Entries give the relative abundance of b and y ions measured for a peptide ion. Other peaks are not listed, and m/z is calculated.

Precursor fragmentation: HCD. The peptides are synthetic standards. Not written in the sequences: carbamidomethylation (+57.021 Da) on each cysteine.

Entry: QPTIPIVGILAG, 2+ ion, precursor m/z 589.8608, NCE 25
147.076 <1593> <y2>; 260.160 <1616> <y3>
440.250 <811> <b4>; 749.456 <858> <b7>
806.477 <8320> <b8>; 919.561 <10000> <b9>
1032.645 <1661> <b10>

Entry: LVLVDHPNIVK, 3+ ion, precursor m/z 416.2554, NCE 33
147.113 <7173> <y1>; 213.160 <8301> <b2>
246.181 <2369> <y2>; 354.214 <2820> <y6(2+)>
359.265 <781> <y3>; 411.727 <2053> <y7(2+)>
461.261 <2773> <y8(2+)>; 473.308 <1122> <y4>
517.803 <2172> <y9(2+)>; 570.361 <10000> <y5>
707.420 <2286> <y6>; 822.447 <3699> <y7>

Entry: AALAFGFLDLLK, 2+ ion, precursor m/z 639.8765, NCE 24
143.081 <1223> <b2>; 147.113 <1202> <y1>
256.166 <7500> <b3>; 260.197 <573> <y2>
327.203 <5259> <b4>; 373.281 <530> <y3>
474.271 <1741> <b5>; 476.779 <1376> <y8(2+)>
488.308 <1061> <y4>; 512.297 <388> <y9(2+)>
531.293 <475> <b6>; 568.839 <2081> <y10(2+)>
601.392 <1031> <y5>; 604.358 <175> <y11(2+)>
678.361 <349> <b7>; 748.460 <1465> <y6>
791.445 <170> <b8>; 805.482 <8740> <y7>
906.472 <185> <b9>; 952.550 <10000> <y8>
1019.556 <161> <b10>; 1023.587 <5981> <y9>
1132.640 <129> <b11>; 1136.671 <1078> <y10>
1207.708 <50> <y11>

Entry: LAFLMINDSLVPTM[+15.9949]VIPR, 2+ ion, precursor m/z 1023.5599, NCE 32
175.119 <2059> <y1>; 185.128 <1284> <b2>
272.172 <3577> <y2>; 332.197 <6689> <b3>
385.256 <1747> <y3>; 445.281 <2009> <b4>
484.324 <551> <y4>; 521.310 <635> <y9(2+)>
576.321 <2803> <b5>; 829.460 <10000> <y7>
928.528 <2659> <y8>; 1041.613 <1458> <y9>
1128.645 <1842> <y10>; 1243.672 <1433> <y11>
1357.714 <3091> <y12>; 1470.798 <1445> <y13>
1601.839 <1271> <y14>

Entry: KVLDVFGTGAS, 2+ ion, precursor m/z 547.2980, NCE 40
106.050 <7671> <y1>; 177.087 <3015> <y2>
228.171 <903> <b2>; 234.108 <557> <y3>
335.156 <434> <y4>; 341.255 <1875> <b3>
351.713 <643> <b6(2+)>; 380.224 <633> <b7(2+)>
392.178 <321> <y5>; 456.282 <2771> <b4>
539.246 <285> <y6>; 555.350 <10000> <b5>
702.419 <2378> <b6>; 759.440 <1891> <b7>
860.488 <272> <b8>; 917.509 <2328> <b9>
988.546 <226> <b10>

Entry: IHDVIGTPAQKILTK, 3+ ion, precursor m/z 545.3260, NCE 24
147.113 <704> <y1>; 248.160 <591> <y2>
251.150 <4343> <b2>; 361.245 <298> <y3>
366.177 <925> <b3>; 368.703 <196> <b7(2+)>
417.229 <123> <b8(2+)>; 449.790 <5415> <y8(2+)>
452.748 <193> <b9(2+)>; 465.246 <855> <b4>
474.329 <326> <y4>; 500.314 <509> <y9(2+)>
516.777 <108> <b10(2+)>; 528.824 <969> <y10(2+)>
578.330 <718> <b5>; 580.825 <112> <b11(2+)>
585.366 <1716> <y11(2+)>; 602.424 <399> <y5>
634.900 <1307> <y12(2+)>; 637.367 <445> <b12(2+)>
692.414 <10000> <y13(2+)>; 730.482 <769> <y6>
736.399 <1615> <b7>; 744.433 <456> <b14(2+)>
801.519 <418> <y7>; 898.572 <1511> <y8>
904.489 <108> <b9>; 1032.547 <127> <b10>
1056.641 <286> <y10>

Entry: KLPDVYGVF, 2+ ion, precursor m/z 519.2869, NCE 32
166.086 <10000> <y1>; 242.186 <324> <b2>
265.155 <639> <y2>; 358.703 <131> <b6(2+)>
387.213 <330> <b7(2+)>; 454.266 <259> <b4>
485.239 <145> <y4>; 553.334 <1863> <b5>
716.398 <646> <b6>; 773.419 <5010> <b7>
796.388 <216> <y7>; 872.488 <2827> <b8>